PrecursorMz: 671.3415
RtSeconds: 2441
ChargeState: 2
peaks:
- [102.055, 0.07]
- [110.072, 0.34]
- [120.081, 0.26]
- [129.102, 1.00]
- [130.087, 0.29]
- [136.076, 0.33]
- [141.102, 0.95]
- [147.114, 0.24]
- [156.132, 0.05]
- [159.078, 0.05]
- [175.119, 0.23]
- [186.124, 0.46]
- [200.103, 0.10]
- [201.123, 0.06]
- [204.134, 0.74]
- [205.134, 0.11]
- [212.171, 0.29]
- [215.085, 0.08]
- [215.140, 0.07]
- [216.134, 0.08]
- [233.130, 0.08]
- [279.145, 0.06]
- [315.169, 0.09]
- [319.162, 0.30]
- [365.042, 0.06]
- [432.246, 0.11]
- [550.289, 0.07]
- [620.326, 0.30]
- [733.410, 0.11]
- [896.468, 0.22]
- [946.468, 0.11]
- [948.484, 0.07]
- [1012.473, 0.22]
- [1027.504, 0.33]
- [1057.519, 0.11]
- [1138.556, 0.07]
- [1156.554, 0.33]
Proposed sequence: (cam)-KEMYISTLDGK (confidence 0.60); alternatively K(cam)EMYISTLDGK (confidence 0.25)
The doubt is over which residue is modified.
Neutral mass: 1340.668 Da
Fragment annotation for the first candidate: y1-H2O (129.102), y2 (204.134), b1 (186.124), y10 (1156.554), y9 (1027.504), immonium Y (136.076), y3 (319.162), y6 (620.326), y1-NH3 (130.087), y1 (147.114), y8 (896.468), y7 (733.410), y4 (432.246), b2 (315.169), internal TL (215.140), immonium E (102.055), b9 (1138.556), internal IS (201.123)

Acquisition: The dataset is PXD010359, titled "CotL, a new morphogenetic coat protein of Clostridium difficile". Organism(s): Clostridioides difficile 630. Recorded for this sample: strain: 630; material: spores; extract: total spore proteins, urea 8 M. Proteins were cut into peptides with trypsin. Note that the data were acquired on Q Exactive HF with HCD fragmentation.